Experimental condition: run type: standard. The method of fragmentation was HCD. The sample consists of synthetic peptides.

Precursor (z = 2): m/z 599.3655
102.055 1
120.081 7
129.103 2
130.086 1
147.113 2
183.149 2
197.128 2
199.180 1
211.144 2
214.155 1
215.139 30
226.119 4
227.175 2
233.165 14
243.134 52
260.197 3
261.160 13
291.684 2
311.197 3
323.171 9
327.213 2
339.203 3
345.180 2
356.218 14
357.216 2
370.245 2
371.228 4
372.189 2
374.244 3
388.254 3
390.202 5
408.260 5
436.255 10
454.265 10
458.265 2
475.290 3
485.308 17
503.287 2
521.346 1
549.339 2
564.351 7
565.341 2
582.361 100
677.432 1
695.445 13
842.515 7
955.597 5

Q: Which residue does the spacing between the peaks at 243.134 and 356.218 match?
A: A gap of 113.084 fits leucine or isoleucine (L/I), residue mass 113.084.

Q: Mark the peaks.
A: 147.113 [y1 +K], 260.197 [y2 +L], 388.254 [y3 +Q], 485.308 [y4 +P], 582.361 [y5 +P], 291.684 [y5^2+], 695.445 [y6 +L], 842.515 [y7 +F], 955.597 [y8 +L], 243.134 [b2 +LE], 356.218 [b3 +L], 503.287 [b4 +F], 129.103 [y1-H2O], 130.086 [y1-NH3], 370.245 [y3-H2O], 371.228 [y3-NH3], 215.139 [a2], 475.290 [a4], 183.149 [int LP-CO], 211.144 [int LP], 226.119 [int PQ], 233.165 [int LF-CO], 261.160 [int LF], 323.171 [int PPQ], 339.203 [int PQL], 372.189 [int ELF-H2O], 374.244 [int LFL], 390.202 [int ELF], 436.255 [int LPPQ], 102.055 [immonium E], 120.081 [immonium F]

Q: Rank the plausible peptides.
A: LELFLPPQLK
Assignment confidence: confident